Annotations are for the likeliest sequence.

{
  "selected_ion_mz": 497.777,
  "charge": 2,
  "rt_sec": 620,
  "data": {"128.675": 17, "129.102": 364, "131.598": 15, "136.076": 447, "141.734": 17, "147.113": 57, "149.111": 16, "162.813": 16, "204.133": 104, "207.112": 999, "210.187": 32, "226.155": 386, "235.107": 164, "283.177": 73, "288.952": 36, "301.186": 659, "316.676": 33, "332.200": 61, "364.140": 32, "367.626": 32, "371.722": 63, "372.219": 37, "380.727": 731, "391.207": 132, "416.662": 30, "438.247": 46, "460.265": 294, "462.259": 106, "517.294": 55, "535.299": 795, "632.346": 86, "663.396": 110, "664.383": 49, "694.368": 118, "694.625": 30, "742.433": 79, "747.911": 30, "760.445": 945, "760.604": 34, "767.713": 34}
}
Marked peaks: 147.113 y1; 204.133 y2; 301.186 y3; 438.247 y4; 535.299 y5; 663.396 y6; 332.200 y6^2; 760.445 y7; 380.727 y7^2; 462.259 y8^2; 235.107 b2; 694.368 b6; 129.102 y1-H2O; 283.177 y3-H2O; 207.112 a2; 226.155 internal PK; 460.265 internal PKPH; 136.076 imm. Y
Match: AYPKPHPGK (secure, 99%)
Monoisotopic mass: 993.5396 Da; Explained intensity: 88%; Cleavages seen: 8 of 8; Neutral mass: 993.539 Da; Residues whose order the peaks leave open: none

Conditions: Sample details: run type: standard. Fragmentation technique: HCD. No biological sample was used; the peptides were synthesised.